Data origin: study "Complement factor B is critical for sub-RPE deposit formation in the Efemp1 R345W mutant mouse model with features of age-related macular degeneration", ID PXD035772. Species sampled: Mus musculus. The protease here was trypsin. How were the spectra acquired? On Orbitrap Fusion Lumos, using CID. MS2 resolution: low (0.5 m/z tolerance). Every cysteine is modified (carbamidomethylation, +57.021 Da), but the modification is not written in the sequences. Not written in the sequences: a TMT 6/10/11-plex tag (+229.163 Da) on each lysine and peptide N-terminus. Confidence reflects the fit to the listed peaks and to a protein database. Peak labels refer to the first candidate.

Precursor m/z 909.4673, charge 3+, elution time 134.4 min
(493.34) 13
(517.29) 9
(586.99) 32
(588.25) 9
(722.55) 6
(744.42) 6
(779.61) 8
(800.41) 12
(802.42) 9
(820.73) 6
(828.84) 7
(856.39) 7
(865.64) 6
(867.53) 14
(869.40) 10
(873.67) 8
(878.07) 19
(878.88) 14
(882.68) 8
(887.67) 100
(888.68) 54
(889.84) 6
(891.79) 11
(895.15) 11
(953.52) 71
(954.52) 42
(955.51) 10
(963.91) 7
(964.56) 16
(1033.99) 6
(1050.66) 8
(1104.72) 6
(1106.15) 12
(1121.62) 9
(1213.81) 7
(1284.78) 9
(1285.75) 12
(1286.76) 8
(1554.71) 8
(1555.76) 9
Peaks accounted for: 517.29 -> b3 | 586.99 -> b9(2+) | 588.25 -> b4 | 722.55 -> b12(2+) | 779.61 -> b13(2+) | 800.41 -> b6 | 856.39 -> y7 | 887.67 -> b15(2+) | 953.52 -> y8 | 954.52 -> y8 M+1 | 963.91 -> y17(2+) | 1050.66 -> y9-H2O | 1213.81 -> y22(2+) | 1554.71 -> y14 | 1555.76 -> y14 M+1
Putative peptide: ASEAPDRTDATVNTDPLQELTPR (probable, 90%)
Modifications: only the fixed ones; Chemical formula: C111[13C]4H189N32[15N]O43; Theoretical neutral mass: 2725.3722 Da; Precursor mass error: +2.9 ppm; Matched intensity: 54%; Residues the ladder does not order: S2-E3, P5-D6, R7-D9, A10-V12, T14-D15, L17-R23